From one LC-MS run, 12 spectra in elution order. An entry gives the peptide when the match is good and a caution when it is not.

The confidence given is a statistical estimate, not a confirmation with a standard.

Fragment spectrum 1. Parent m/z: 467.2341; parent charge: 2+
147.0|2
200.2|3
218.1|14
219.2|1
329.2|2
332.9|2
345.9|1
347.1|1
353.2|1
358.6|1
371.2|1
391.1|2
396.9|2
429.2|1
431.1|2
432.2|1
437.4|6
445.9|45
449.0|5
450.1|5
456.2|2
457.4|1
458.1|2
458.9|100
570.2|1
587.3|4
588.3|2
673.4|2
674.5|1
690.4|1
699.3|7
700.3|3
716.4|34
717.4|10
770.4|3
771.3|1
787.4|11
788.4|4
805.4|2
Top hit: (+43.01)-RQQMEAK
Certainty: 0.85
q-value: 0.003
Observed mass: 932.454 Da
Stretches of unproven order: R1-Q3
Annotation: 147.0 -> y1+, 218.1 -> y2+, 329.2 -> y3-H2O+, 456.2 -> b3+, 587.3 -> b4+, 699.3 -> b5-NH3+, 700.3 -> b5-NH3+ isotope, 716.4 -> b5+, 770.4 -> b6-NH3+, 771.3 -> b6-NH3+ isotope, 787.4 -> b6+, 788.4 -> b6+ isotope

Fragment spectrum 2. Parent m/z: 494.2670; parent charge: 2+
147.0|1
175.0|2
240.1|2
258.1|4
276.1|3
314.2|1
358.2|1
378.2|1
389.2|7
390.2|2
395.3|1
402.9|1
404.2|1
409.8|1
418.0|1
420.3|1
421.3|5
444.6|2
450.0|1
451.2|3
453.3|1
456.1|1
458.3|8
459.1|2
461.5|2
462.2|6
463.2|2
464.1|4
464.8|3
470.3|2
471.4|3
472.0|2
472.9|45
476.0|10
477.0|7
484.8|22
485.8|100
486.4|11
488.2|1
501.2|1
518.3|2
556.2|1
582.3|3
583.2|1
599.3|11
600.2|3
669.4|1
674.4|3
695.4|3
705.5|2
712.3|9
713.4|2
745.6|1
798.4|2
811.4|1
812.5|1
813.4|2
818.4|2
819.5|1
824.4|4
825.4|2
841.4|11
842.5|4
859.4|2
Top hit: (+43.01)-NRGVEIEK
Certainty: 0.85
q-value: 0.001
Observed mass: 986.519 Da
Stretches of unproven order: N1-R2, G3-V4
Annotation: 258.1 -> y2-H2O+, 276.1 -> y2+, 389.2 -> y3+, 390.2 -> y3+ isotope, 470.3 -> b4+, 484.8 -> parent-H2O++, 582.3 -> b5-NH3+, 583.2 -> b5-NH3+ isotope, 599.3 -> b5+, 674.4 -> y6+, 695.4 -> b6-NH3+, 712.3 -> b6+, 713.4 -> b6+ isotope, 824.4 -> b7-NH3+, 825.4 -> b7-NH3+ isotope, 841.4 -> b7+, 842.5 -> b7+ isotope

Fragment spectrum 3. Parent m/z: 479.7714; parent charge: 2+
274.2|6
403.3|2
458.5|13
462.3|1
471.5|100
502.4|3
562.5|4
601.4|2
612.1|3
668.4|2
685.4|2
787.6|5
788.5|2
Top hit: (+43.01)-KGEVVEVR
Certainty: 0.90
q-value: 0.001
Observed mass: 957.528 Da
Stretches of unproven order: G2-E3, V7-R8
Annotation: 274.2 -> y2+, 403.3 -> y3+, 502.4 -> y4+, 601.4 -> y5+, 668.4 -> b6-NH3+, 685.4 -> b6+, 787.6 -> y7+, 788.5 -> y7+ isotope

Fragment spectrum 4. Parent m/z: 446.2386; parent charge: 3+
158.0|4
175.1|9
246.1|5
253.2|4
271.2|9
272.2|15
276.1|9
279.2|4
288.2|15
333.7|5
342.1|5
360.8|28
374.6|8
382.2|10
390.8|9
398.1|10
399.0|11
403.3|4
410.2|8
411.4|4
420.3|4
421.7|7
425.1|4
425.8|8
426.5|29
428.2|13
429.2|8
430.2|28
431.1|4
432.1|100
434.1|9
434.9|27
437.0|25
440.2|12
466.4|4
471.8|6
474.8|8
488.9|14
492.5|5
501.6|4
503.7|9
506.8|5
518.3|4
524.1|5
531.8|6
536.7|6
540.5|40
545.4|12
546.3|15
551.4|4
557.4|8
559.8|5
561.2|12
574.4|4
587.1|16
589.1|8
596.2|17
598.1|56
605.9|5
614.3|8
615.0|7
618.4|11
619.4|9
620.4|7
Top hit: (+43.01)-VDHRDNPVLTK
Certainty: 0.80
Observed mass: 1335.694 Da
Annotation: 276.1 -> b4++, 279.2 -> y5++, 390.8 -> b6++, 471.8 -> y8++, 488.9 -> b8++, 540.5 -> y9++, 545.4 -> b9++, 551.4 -> b4+, 557.4 -> y5+, 598.1 -> y10++

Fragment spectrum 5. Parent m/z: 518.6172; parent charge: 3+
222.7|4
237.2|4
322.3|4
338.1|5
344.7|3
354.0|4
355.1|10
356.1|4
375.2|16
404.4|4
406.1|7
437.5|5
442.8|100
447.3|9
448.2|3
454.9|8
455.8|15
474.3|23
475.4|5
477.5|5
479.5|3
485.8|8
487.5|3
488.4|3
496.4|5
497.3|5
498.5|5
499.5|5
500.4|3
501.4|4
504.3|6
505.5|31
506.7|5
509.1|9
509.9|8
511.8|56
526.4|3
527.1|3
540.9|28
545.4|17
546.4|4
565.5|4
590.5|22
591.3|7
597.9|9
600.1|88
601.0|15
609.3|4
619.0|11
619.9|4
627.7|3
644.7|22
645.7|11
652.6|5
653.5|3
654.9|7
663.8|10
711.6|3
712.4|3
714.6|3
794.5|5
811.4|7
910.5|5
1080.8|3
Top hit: not identified
Observed mass: 1552.830 Da

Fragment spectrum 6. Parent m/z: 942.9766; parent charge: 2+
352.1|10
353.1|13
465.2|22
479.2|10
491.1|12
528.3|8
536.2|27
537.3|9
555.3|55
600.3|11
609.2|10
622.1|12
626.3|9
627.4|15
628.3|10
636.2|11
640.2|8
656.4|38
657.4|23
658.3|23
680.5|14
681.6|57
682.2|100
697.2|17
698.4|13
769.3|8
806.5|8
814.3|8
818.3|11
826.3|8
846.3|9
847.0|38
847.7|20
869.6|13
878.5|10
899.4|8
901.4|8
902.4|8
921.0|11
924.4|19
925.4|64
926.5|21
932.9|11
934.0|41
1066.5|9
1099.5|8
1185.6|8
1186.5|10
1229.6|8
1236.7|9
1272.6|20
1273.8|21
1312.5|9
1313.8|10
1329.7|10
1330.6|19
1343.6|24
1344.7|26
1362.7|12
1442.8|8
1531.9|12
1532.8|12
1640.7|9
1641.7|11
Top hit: AN(+0.98)ANAVASSDNNVTPLTPK
Certainty: 0.65
Other possibilities: ANAN(+0.98)AVASSDNNVTPLTPK (0.15); ANANAVASSDN(+0.98)NVTPLTPK (0.15)
Observed mass: 1883.939 Da
Annotation (first sequence): 555.3 -> y5+, 656.4 -> y6+, 682.2 -> b8-H2O+, 769.3 -> b9-H2O+, 814.3 -> y16++, 869.6 -> y8+, 934.0 -> parent-H2O++, 1185.6 -> y11+, 1229.6 -> b13+, 1272.6 -> y12+, 1312.5 -> b14-H2O+, 1330.6 -> b14+, 1343.6 -> y13+, 1442.8 -> y14+, 1641.7 -> b17+

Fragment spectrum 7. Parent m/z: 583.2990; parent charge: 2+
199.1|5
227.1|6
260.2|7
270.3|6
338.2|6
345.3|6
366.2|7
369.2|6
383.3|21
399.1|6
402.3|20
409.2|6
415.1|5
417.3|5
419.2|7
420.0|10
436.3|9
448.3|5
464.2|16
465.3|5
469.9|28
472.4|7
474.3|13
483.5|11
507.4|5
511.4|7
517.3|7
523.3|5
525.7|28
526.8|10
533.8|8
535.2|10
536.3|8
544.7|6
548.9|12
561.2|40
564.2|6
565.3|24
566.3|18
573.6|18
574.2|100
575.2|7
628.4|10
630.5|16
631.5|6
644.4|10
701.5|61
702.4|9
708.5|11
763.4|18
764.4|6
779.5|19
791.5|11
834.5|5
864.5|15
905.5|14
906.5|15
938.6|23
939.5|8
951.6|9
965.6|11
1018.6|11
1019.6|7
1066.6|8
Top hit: VN(+0.98)SYGGIEGLR
Certainty: 0.99
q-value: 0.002
Observed mass: 1164.583 Da
Stretches of unproven order: G6-I7, G9-R11
Annotation: 270.3 -> y2-H2O+, 345.3 -> y3+, 448.3 -> b4-NH3+, 474.3 -> y4+, 533.8 -> y10++, 561.2 -> b6-H2O+, 574.2 -> parent-H2O++, 644.4 -> y6+, 701.5 -> y7+, 702.4 -> y7+ isotope, 864.5 -> y8+, 951.6 -> y9+, 1066.6 -> y10+

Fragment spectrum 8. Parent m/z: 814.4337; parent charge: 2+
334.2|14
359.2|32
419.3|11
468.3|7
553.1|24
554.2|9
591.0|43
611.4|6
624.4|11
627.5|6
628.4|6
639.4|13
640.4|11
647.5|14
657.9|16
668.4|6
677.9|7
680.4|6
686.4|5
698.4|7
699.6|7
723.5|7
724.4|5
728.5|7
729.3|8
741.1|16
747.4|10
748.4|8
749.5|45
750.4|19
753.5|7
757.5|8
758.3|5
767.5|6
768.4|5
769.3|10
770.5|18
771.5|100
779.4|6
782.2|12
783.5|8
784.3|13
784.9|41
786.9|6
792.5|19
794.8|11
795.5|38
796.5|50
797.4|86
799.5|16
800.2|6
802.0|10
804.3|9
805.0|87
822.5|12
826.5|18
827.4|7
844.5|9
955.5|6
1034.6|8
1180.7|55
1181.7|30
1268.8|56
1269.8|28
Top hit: IGYLPQEPRVDPDK isolated at M+1
Certainty: 0.99
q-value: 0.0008
Observed mass: 1626.853 Da (M+1 peak)
Stretches of unproven order: G2-Y3, P5-Q6, P8-D11, P12-D13
Annotation: 334.2 -> b3+, 359.2 -> y3+, 419.3 -> a4+, 591.0 -> y10++, 647.5 -> y11++, 741.1 -> b13++, 757.5 -> y13++, 783.5 -> b7-H2O+, 805.0 -> parent-H2O++, 826.5 -> y7+, 827.4 -> y7+ isotope, 955.5 -> y8+, 1180.7 -> y10+, 1181.7 -> y10+ isotope, 1268.8 -> b11+, 1269.8 -> b11+ isotope

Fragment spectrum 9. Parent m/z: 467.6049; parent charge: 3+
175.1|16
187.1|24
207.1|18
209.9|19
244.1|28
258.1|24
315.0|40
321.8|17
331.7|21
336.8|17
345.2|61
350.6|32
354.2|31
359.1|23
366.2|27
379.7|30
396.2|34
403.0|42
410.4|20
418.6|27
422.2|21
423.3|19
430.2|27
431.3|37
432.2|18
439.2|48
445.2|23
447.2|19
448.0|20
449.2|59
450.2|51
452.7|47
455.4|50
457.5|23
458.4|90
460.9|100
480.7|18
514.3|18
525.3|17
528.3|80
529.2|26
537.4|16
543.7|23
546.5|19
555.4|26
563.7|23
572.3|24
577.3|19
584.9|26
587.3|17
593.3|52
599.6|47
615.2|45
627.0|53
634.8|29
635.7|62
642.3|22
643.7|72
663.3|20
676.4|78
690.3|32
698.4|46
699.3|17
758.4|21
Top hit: TLVSQLGENIAVR isolated at M+1
Certainty: 0.99
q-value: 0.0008
Observed mass: 1399.793 Da (M+1 peak)
Stretches of unproven order: T1-L2, S4-L6, G7-E8
Annotation: 175.1 -> y1+, 187.1 -> a2+, 321.8 -> b6++, 345.2 -> y3+, 379.7 -> y7++, 458.4 -> y4+, 528.3 -> b10++, 543.7 -> y10++, 563.7 -> b11++, 572.3 -> y5+, 593.3 -> y11++, 642.3 -> b6+, 758.4 -> y7+

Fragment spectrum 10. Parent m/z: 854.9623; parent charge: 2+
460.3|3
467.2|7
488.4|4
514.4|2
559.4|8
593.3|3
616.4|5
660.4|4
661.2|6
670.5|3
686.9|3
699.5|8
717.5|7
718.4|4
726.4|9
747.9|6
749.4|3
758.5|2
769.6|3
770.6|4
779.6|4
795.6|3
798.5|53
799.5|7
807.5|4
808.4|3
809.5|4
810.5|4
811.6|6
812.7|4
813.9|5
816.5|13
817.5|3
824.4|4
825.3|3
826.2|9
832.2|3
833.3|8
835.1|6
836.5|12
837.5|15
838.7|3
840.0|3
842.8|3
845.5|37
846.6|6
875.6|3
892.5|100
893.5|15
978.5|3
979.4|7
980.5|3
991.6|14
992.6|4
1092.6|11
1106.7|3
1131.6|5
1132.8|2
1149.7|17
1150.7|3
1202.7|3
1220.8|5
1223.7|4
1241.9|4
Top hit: AVFVAAGTVPNTIYER isolated at M+1
Certainty: 0.99
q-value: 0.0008
Observed mass: 1707.910 Da (M+1 peak)
Stretches of unproven order: A1-A5, N11-I13, Y14-R16
Annotation: 460.3 -> a5+, 467.2 -> y3+, 488.4 -> b5+, 559.4 -> b6+, 616.4 -> b7+, 699.5 -> b8-H2O+, 717.5 -> b8+, 718.4 -> b8+ isotope, 795.6 -> y6+, 798.5 -> b9-H2O+, 799.5 -> b9-H2O+ isotope, 816.5 -> b9+, 817.5 -> b9+ isotope, 845.5 -> parent-H2O++, 875.6 -> y7-NH3+, 892.5 -> y7+, 893.5 -> y7+ isotope, 991.6 -> y8+, 992.6 -> y8+ isotope, 1092.6 -> y9+, 1131.6 -> y10-H2O+, 1132.8 -> y10-H2O+ isotope, 1149.7 -> y10+, 1150.7 -> y10+ isotope, 1202.7 -> y11-H2O+, 1220.8 -> y11+, 1223.7 -> b13-H2O+, 1241.9 -> b13+

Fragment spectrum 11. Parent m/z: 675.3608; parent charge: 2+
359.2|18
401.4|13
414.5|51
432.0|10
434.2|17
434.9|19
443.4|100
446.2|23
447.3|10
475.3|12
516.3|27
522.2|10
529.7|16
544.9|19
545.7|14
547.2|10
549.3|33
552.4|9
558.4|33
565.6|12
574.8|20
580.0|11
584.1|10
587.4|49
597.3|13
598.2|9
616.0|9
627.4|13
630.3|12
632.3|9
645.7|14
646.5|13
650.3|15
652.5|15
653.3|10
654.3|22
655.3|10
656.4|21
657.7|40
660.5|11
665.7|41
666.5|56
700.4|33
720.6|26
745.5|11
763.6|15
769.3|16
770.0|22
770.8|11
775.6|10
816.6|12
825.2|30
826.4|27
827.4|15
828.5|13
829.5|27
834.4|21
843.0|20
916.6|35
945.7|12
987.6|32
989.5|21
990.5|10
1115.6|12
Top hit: YAQASQ(+0.98)IADLLR
Certainty: 0.90
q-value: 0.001
Observed mass: 1348.707 Da
Stretches of unproven order: Y1-A2, L10-R12
Annotation: 401.4 -> y3+, 434.2 -> b4+, 516.3 -> y4+, 558.4 -> y10++, 587.4 -> y5+, 632.3 -> b6-H2O+, 650.3 -> b6+, 666.5 -> parent-H2O++, 700.4 -> y6+, 745.5 -> b7-H2O+, 829.5 -> y7+, 834.4 -> b8+, 916.6 -> y8+, 987.6 -> y9+, 1115.6 -> y10+

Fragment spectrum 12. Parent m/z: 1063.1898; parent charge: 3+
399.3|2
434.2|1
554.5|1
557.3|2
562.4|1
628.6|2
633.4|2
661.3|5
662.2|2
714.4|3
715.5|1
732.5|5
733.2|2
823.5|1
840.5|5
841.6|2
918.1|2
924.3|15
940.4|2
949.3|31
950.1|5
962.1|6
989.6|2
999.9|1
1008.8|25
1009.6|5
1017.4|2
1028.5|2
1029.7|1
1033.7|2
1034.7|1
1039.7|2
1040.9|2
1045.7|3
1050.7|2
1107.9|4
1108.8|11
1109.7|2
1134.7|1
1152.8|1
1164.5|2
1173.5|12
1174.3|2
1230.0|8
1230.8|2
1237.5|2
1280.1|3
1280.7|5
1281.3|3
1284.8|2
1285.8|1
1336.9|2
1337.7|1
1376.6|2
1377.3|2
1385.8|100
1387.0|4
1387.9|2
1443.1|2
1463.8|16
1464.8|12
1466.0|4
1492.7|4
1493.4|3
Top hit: AMTLPITIESLPSDMN(+0.98)AKDEGQEPASPSQK isolated at M+1
Certainty: 0.65
Other possibilities: AMTLPITIESLPSDMNAKDEGQ(+0.98)EPASPSQK isolated at M+1 (0.15); AMTLPITIESLPSDMNAKDEGQEPASPSQ(+0.98)K isolated at M+1 (0.05)
Observed mass: 3186.548 Da (M+1 peak)
Annotation (first sequence): 714.4 -> y7+, 715.5 -> y7+ isotope, 924.3 -> y26+++, 949.3 -> b18-H2O++, 962.1 -> y27+++, 1008.8 -> y19++, 1108.8 -> b21++, 1173.5 -> y22++, 1230.0 -> y23++, 1280.7 -> y24++, 1385.8 -> y26++, 1492.7 -> y28++

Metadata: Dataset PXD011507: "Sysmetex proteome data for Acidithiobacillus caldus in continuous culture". The origin of the sample is Acidithiobacillus caldus. Conditions of this sample: strain: DSM 8584; genome: GCF_000175575.2; setting: axenic continuous culture, 38 °C; medium: Mackintosh basal salt medium with 5 mM potassium tetrathionate, pH 2.0. For digestion, trypsin was used. Mass spectrometer: LTQ Orbitrap Elite. Fragmentation method: CID. Expect fragment mass errors of up to 0.5 m/z.